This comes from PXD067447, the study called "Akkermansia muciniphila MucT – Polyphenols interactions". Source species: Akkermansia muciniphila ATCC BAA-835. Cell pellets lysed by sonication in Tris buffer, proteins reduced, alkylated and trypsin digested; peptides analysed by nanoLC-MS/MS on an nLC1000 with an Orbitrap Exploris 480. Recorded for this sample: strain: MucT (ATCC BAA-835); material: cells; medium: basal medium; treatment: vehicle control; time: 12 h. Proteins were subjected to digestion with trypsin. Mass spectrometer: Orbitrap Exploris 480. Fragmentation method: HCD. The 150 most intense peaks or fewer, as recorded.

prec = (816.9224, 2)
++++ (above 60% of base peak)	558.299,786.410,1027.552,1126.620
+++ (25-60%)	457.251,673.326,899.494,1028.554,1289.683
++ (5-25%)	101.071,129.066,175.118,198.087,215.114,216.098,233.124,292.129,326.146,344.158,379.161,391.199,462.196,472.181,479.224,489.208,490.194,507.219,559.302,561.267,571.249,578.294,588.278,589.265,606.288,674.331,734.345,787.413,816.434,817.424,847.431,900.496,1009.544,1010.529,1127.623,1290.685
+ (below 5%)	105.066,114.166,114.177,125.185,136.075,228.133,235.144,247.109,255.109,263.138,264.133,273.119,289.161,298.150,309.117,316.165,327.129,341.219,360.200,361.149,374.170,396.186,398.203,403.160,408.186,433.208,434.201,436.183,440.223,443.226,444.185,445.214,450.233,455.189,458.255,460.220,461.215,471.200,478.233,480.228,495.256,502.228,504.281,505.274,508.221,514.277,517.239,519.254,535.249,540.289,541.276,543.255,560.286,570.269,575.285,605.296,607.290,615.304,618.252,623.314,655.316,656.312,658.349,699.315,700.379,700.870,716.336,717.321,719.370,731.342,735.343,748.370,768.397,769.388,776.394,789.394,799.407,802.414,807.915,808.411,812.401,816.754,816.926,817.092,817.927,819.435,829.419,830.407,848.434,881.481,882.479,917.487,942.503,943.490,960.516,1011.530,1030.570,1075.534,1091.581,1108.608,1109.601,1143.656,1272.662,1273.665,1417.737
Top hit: AGSQYVQLLDTPANR
Conf.: 99%
Explained intensity: 84% | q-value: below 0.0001 | Species: Akkermansia muciniphila | Precursor neutral mass: 1631.830 Da | Residues whose order the peaks leave open: A1-G2
Fragment ions: 101.071 a2, 129.066 b2, 136.075 immonium Y, 175.118 y1, 198.087 b3-H2O, 216.098 b3, 228.133 internal-VQ, 235.144 internal-YV-CO, 255.109 internal-GSQ-H2O, 263.138 internal-YV, 264.133 internal-QY-CO, 273.119 internal-GSQ, 289.161 y2, 292.129 internal-QY, 326.146 b4-H2O, 327.129 b4-NH3, 341.219 internal-VQL, 344.158 b4, 360.200 y3, 361.149 internal-SQY-H2O, 379.161 internal-SQY, 391.199 internal-QYV, 436.183 internal-GSQY, 440.223 y4-NH3, 457.251 y4, 458.255 y4+i, 479.224 a5, 480.228 a5+i, 489.208 b5-H2O, 490.194 b5-NH3, 504.281 internal-YVQL, 505.274 y9-H2O^2, 507.219 b5, 508.221 b5+i, 514.277 y9^2, 519.254 internal-QYVQ, 540.289 y5-H2O, 541.276 y5-NH3, 558.299 y5, 559.302 y5+i, 578.294 a6, 588.278 b6-H2O, 589.265 b6-NH3, 606.288 b6, 607.290 b6+i, 655.316 y6-H2O, 673.326 y6, 674.331 y6+i, 716.336 b7-H2O, 717.321 b7-NH3, 734.345 b7, 735.343 b7+i, 768.397 y7-H2O, 769.388 y7-NH3, 786.410 y7, 787.413 y7+i, 807.915 precursor-H2O^2, 808.411 precursor-H2O^2+i, 819.435 a8, 829.419 b8-H2O, 830.407 b8-NH3, 847.431 b8, 848.434 b8+i, 881.481 y8-H2O, 882.479 y8-H2O+i, 899.494 y8, 900.496 y8+i, 942.503 b9-H2O, 943.490 b9-NH3, 960.516 b9, 1009.544 y9-H2O, 1010.529 y9-NH3, 1011.530 y9-NH3+i, 1027.552 y9, 1028.554 y9+i, 1075.534 b10, 1108.608 y10-H2O, 1109.601 y10-NH3, 1126.620 y10, 1127.623 y10+i, 1272.662 y11-NH3, 1273.665 y11-NH3+i, 1289.683 y11, 1290.685 y11+i, 1417.737 y12